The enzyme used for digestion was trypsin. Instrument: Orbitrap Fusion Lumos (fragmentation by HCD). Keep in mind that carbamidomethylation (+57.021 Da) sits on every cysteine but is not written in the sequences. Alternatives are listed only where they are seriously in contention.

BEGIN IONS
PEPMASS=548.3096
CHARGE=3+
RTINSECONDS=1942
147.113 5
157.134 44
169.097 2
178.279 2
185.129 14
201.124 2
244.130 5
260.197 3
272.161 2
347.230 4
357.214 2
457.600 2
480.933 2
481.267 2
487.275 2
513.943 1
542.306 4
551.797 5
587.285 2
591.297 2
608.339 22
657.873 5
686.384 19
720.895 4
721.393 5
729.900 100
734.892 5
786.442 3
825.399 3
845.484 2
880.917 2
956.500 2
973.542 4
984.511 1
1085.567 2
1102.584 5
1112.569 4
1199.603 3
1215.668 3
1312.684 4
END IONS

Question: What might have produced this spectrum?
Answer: ALSGVLEQDRVQSLK
Estimated probability: 0.99

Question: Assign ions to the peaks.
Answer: {"y1": 147.113, "a2": 157.134, "b2": 185.129, "LS internal": 201.124, "SGV internal": 244.130, "y2": 260.197, "b3": 272.161, "y3": 347.230, "LSGV internal": 357.214, "y8++": 487.275, "precursor-H2O+++": 542.306, "y9++": 551.797, "y10++": 608.339, "y11++": 657.873, "y12++": 686.384, "y13-H2O++": 720.895, "y13-NH3++": 721.393, "y13++": 729.900, "y14++": 786.442, "y7": 845.484, "y8": 973.542, "y9-NH3": 1085.567, "y9": 1102.584, "y10": 1215.668}

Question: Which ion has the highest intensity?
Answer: Ion y13++ is the peak at m/z 729.900: the last 13 residues (SGVLEQDRVQSLK), charge 2+.